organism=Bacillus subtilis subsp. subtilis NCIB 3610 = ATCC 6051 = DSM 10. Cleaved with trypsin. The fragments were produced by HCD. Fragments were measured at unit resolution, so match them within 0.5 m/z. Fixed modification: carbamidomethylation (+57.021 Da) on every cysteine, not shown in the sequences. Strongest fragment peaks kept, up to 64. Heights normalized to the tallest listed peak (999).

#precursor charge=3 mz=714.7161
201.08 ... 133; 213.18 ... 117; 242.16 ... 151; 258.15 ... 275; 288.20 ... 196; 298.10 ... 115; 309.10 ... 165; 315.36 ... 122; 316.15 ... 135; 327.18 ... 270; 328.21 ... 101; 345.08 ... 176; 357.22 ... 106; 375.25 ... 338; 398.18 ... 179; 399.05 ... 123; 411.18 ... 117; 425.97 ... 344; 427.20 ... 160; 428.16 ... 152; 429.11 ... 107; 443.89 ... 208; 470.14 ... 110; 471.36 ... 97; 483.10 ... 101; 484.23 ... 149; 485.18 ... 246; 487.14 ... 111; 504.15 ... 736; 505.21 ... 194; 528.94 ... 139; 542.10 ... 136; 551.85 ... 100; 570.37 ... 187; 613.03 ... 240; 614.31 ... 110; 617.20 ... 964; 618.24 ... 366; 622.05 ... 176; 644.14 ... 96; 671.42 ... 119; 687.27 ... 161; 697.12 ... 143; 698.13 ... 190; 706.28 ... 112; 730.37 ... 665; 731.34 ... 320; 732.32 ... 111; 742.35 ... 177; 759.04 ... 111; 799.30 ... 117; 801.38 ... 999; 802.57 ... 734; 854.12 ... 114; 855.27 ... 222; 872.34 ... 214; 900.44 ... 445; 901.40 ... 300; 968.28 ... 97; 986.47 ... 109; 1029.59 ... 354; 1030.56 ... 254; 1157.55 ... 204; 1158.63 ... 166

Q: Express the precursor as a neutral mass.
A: The m/z less the proton mass (1.00728), all multiplied by 3, is 2141.126 Da.

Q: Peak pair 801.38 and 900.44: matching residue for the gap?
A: A gap of 99.06 fits valine (V), residue mass 99.07.

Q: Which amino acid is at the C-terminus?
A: Arginine, R.

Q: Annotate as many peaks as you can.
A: y(2)+ 288.20 | y(5)++ 309.10 | b(3)+ 345.08 | y(3)+ 375.25 | b(5)-H2O+ 483.10 | y(4)-NH3+ 487.14 | y(4)+ 504.15 | y(4)+ isotope 505.21 | y(5)+ 617.20 | y(5)+ isotope 618.24 | b(11)++ 622.05 | b(12)++ 671.42 | y(6)+ 730.37 | y(6)+ isotope 731.34 | y(7)+ 801.38 | b(8)-NH3+ 855.27 | b(8)+ 872.34 | y(8)+ 900.44 | y(8)+ isotope 901.40 | y(9)+ 1029.59 | y(9)+ isotope 1030.56 | y(10)+ 1157.55 | y(10)+ isotope 1158.63

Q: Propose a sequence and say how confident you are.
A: ETNVGEELLQEVAILESLR
Match confidence: confident, 99%